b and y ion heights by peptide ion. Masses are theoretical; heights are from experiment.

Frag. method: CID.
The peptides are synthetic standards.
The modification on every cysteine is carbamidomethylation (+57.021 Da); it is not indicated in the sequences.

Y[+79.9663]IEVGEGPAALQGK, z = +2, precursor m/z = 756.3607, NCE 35
    332.193 -> 10 [y(3)]
    342.706 -> 2 [y(7)(2+)]
    357.121 -> 42 [b(2)]
    371.216 -> 1 [y(8)(2+)]
    445.277 -> 18 [y(4)]
    464.248 -> 2 [y(10)(2+)]
    486.164 -> 27 [b(3)]
    513.783 -> 2 [y(11)(2+)]
    516.314 -> 13 [y(5)]
    578.304 -> 16 [y(12)(2+)]
    585.232 -> 34 [b(4)]
    587.351 -> 3 [y(6)]
    634.846 -> 12 [y(13)(2+)]
    642.253 -> 14 [b(5)]
    684.404 -> 16 [y(7)]
    741.425 -> 57 [y(8)]
    771.296 -> 18 [b(6)]
    828.318 -> 12 [b(7)]
    870.468 -> 16 [y(9)]
    925.370 -> 4 [b(8)]
    927.489 -> 100 [y(10)]
    996.407 -> 10 [b(9)]
    1026.558 -> 46 [y(11)]
    1067.444 -> 21 [b(10)]
    1155.600 -> 14 [y(12)]
    1180.529 -> 17 [b(11)]
    1308.587 -> 19 [b(12)]
    1365.609 -> 6 [b(13)]

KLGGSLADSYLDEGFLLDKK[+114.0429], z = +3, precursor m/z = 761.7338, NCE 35
    261.156 -> 6 [y(1)]
    314.195 -> 1 [b(7)(2+)]
    356.229 -> 2 [b(4)]
    365.727 -> 2 [y(5)(2+)]
    371.708 -> 1 [b(8)(2+)]
    389.251 -> 9 [y(2)]
    415.224 -> 2 [b(9)(2+)]
    443.261 -> 14 [b(5)]
    467.771 -> 3 [y(7)(2+)]
    504.278 -> 17 [y(3)]
    532.293 -> 3 [y(8)(2+)]
    553.298 -> 2 [b(11)(2+)]
    556.345 -> 38 [b(6)]
    589.806 -> 5 [y(9)(2+)]
    610.812 -> 6 [b(12)(2+)]
    617.362 -> 37 [y(4)]
    627.382 -> 3 [b(7)]
    646.348 -> 4 [y(10)(2+)]
    675.333 -> 5 [b(13)(2+)]
    703.844 -> 11 [b(14)(2+)]
    727.880 -> 7 [y(11)(2+)]
    730.446 -> 31 [y(5)]
    771.396 -> 1 [y(12)(2+)]
    777.378 -> 8 [b(15)(2+)]
    828.909 -> 4 [y(13)(2+)]
    829.441 -> 6 [b(9)]
    833.920 -> 14 [b(16)(2+)]
    864.428 -> 4 [y(14)(2+)]
    877.514 -> 9 [y(6)]
    890.462 -> 6 [b(17)(2+)]
    920.970 -> 2 [y(15)(2+)]
    934.536 -> 15 [y(7)]
    947.975 -> 4 [b(18)(2+)]
    964.486 -> 7 [y(16)(2+)]
    992.505 -> 11 [b(10)]
    992.997 -> 7 [y(17)(2+)]
    1012.023 -> 7 [b(19)(2+)]
    1021.507 -> 13 [y(18)(2+)]
    1063.578 -> 5 [y(8)]
    1078.050 -> 100 [y(19)(2+)]
    1105.589 -> 6 [b(11)]
    1178.605 -> 5 [y(9)]
    1220.616 -> 3 [b(12)]
    1291.689 -> 2 [y(10)]
    1349.658 -> 2 [b(13)]
    1406.680 -> 2 [b(14)]

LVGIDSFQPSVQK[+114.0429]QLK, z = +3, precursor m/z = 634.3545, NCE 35
    213.160 -> 9 [b(2)]
    270.181 -> 3 [b(3)]
    383.265 -> 4 [b(4)]
    498.292 -> 2 [b(5)]
    521.306 -> 16 [y(8)(2+)]
    585.324 -> 2 [b(6)]
    658.870 -> 3 [y(10)(2+)]
    702.386 -> 10 [y(11)(2+)]
    758.452 -> 2 [y(5)]
    759.899 -> 23 [y(12)(2+)]
    816.441 -> 4 [y(13)(2+)]
    844.952 -> 100 [y(14)(2+)]
    860.451 -> 2 [b(8)]
    894.486 -> 7 [y(15)(2+)]
    1041.605 -> 6 [y(8)]

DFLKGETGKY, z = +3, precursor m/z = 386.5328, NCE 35
    263.103 -> 14 [b(2)]
    367.198 -> 2 [y(3)]
    391.706 -> 3 [y(7)(2+)]
    448.248 -> 100 [y(8)(2+)]
    468.245 -> 2 [y(4)]
    521.782 -> 2 [y(9)(2+)]

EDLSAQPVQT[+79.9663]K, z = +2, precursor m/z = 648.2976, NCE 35
    245.077 -> 17 [b(2)]
    326.657 -> 4 [y(5)(2+)]
    328.127 -> 21 [y(2)]
    358.161 -> 30 [b(3)]
    390.686 -> 8 [y(6)(2+)]
    426.205 -> 18 [y(7)(2+)]
    445.193 -> 28 [b(4)]
    456.185 -> 34 [y(3)]
    469.721 -> 29 [y(8)(2+)]
    516.230 -> 56 [b(5)]
    526.263 -> 62 [y(9)(2+)]
    555.254 -> 48 [y(4)]
    583.776 -> 38 [y(10)(2+)]
    652.307 -> 39 [y(5)]
    741.341 -> 2 [b(7)]
    780.365 -> 46 [y(6)]
    840.410 -> 19 [b(8)]
    851.402 -> 66 [y(7)]
    938.434 -> 100 [y(8)]
    968.468 -> 15 [b(9)]
    1051.518 -> 40 [y(9)]
    1149.482 -> 13 [b(10)]
    1166.545 -> 4 [y(10)]

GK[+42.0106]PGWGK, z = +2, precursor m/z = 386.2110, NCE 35
    147.113 -> 2 [y(1)]
    228.134 -> 51 [b(2)]
    544.288 -> 100 [y(5)]
    625.309 -> 2 [b(6)]

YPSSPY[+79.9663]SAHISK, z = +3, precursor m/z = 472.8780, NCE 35
    147.113 -> 2 [y(1)]
    234.145 -> 7 [y(2)]
    242.648 -> 3 [y(4)(2+)]
    261.123 -> 24 [b(2)]
    278.166 -> 1 [y(5)(2+)]
    321.682 -> 2 [y(6)(2+)]
    347.229 -> 4 [y(3)]
    348.155 -> 2 [b(3)]
    435.187 -> 3 [b(4)]
    443.197 -> 4 [y(7)(2+)]
    484.288 -> 4 [y(4)]
    491.723 -> 72 [y(8)(2+)]
    532.240 -> 3 [b(5)]
    535.703 -> 25 [b(9)(2+)]
    555.325 -> 3 [y(5)]
    578.755 -> 73 [y(10)(2+)]
    592.245 -> 4 [b(10)(2+)]
    627.282 -> 100 [y(11)(2+)]
    635.761 -> 8 [b(11)(2+)]
    642.357 -> 4 [y(6)]
    775.270 -> 2 [b(6)]
    885.387 -> 1 [y(7)]
    982.439 -> 8 [y(8)]

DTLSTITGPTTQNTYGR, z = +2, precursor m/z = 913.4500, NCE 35
    330.166 -> 2 [b(3)]
    395.204 -> 6 [y(3)]
    417.198 -> 4 [b(4)]
    470.728 -> 2 [y(8)(2+)]
    496.251 -> 4 [y(4)]
    518.246 -> 2 [b(5)]
    598.289 -> 2 [y(11)(2+)]
    610.294 -> 11 [y(5)]
    631.330 -> 12 [b(6)]
    654.831 -> 3 [y(12)(2+)]
    705.355 -> 3 [y(13)(2+)]
    732.377 -> 20 [b(7)]
    738.353 -> 9 [y(6)]
    748.871 -> 10 [y(14)(2+)]
    789.399 -> 10 [b(8)]
    805.413 -> 5 [y(15)(2+)]
    839.401 -> 8 [y(7)]
    855.936 -> 1 [y(16)(2+)]
    886.452 -> 5 [b(9)]
    940.448 -> 1 [y(8)]
    987.499 -> 2 [b(10)]
    1037.501 -> 60 [y(9)]
    1088.547 -> 2 [b(11)]
    1094.522 -> 98 [y(10)]
    1195.570 -> 100 [y(11)]
    1216.606 -> 3 [b(12)]
    1308.654 -> 13 [y(12)]
    1330.649 -> 2 [b(13)]
    1409.702 -> 7 [y(13)]
    1431.696 -> 3 [b(14)]
    1496.734 -> 3 [y(14)]
    1594.760 -> 4 [b(15)]

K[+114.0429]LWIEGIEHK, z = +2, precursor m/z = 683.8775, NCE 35
    284.172 -> 7 [y(2)]
    356.229 -> 27 [b(2)]
    356.685 -> 4 [y(6)(2+)]
    413.214 -> 7 [y(3)]
    506.267 -> 1 [y(8)(2+)]
    526.298 -> 4 [y(4)]
    542.309 -> 37 [b(3)]
    562.809 -> 2 [y(9)(2+)]
    583.320 -> 33 [y(5)]
    610.825 -> 9 [b(9)(2+)]
    655.393 -> 92 [b(4)]
    712.362 -> 32 [y(6)]
    784.435 -> 20 [b(5)]
    825.446 -> 44 [y(7)]
    841.457 -> 3 [b(6)]
    954.541 -> 13 [b(7)]
    1011.526 -> 100 [y(8)]
    1083.583 -> 14 [b(8)]
    1124.610 -> 6 [y(9)]
    1220.642 -> 8 [b(9)]

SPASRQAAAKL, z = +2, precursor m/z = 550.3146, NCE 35
    185.092 -> 2 [b(2)]
    256.129 -> 2 [b(3)]
    260.197 -> 12 [y(2)]
    331.234 -> 7 [y(3)]
    343.161 -> 1 [b(4)]
    349.683 -> 1 [b(7)(2+)]
    385.201 -> 3 [b(8)(2+)]
    402.271 -> 5 [y(4)]
    420.720 -> 5 [b(9)(2+)]
    422.754 -> 2 [y(8)(2+)]
    458.272 -> 5 [y(9)(2+)]
    473.308 -> 5 [y(5)]
    484.767 -> 36 [b(10)(2+)]
    499.262 -> 3 [b(5)]
    506.799 -> 6 [y(10)(2+)]
    627.321 -> 3 [b(6)]
    698.358 -> 12 [b(7)]
    769.395 -> 38 [b(8)]
    840.432 -> 100 [b(9)]
    844.500 -> 3 [y(8)]
    915.537 -> 3 [y(9)]
    968.527 -> 2 [b(10)]

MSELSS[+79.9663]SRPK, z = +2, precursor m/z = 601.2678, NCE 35
    219.080 -> 10 [b(2)]
    244.166 -> 25 [y(2)]
    327.652 -> 1 [y(5)(2+)]
    348.122 -> 52 [b(3)]
    371.168 -> 7 [y(6)(2+)]
    400.267 -> 20 [y(3)]
    427.710 -> 5 [y(7)(2+)]
    461.206 -> 51 [b(4)]
    479.689 -> 13 [b(8)(2+)]
    487.299 -> 44 [y(4)]
    492.232 -> 22 [y(8)(2+)]
    528.215 -> 15 [b(9)(2+)]
    535.748 -> 39 [y(9)(2+)]
    548.238 -> 21 [b(5)]
    654.297 -> 49 [y(5)]
    715.237 -> 5 [b(6)]
    741.329 -> 100 [y(6)]
    802.269 -> 1 [b(7)]
    854.413 -> 43 [y(7)]
    958.370 -> 55 [b(8)]
    983.456 -> 10 [y(8)]
    1055.423 -> 12 [b(9)]
    1070.488 -> 11 [y(9)]

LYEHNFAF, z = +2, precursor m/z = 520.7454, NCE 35
    166.086 -> 40 [y(1)]
    237.123 -> 12 [y(2)]
    277.155 -> 19 [b(2)]
    329.153 -> 3 [b(5)(2+)]
    384.192 -> 1 [y(3)]
    402.687 -> 5 [b(6)(2+)]
    406.197 -> 5 [b(3)]
    438.206 -> 57 [b(7)(2+)]
    464.203 -> 4 [y(7)(2+)]
    498.235 -> 14 [y(4)]
    635.294 -> 2 [y(5)]
    657.299 -> 2 [b(5)]
    764.336 -> 58 [y(6)]
    804.367 -> 17 [b(6)]
    875.405 -> 100 [b(7)]
    927.400 -> 1 [y(7)]

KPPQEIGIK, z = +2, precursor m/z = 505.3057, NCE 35
    226.155 -> 4 [b(2)]
    317.218 -> 2 [y(3)]
    392.732 -> 6 [y(7)(2+)]
    430.302 -> 8 [y(4)]
    441.258 -> 100 [y(8)(2+)]
    580.309 -> 5 [b(5)]
    687.404 -> 2 [y(6)]
    693.393 -> 1 [b(6)]
    750.414 -> 2 [b(7)]
    784.456 -> 27 [y(7)]
    863.499 -> 8 [b(8)]
    881.509 -> 22 [y(8)]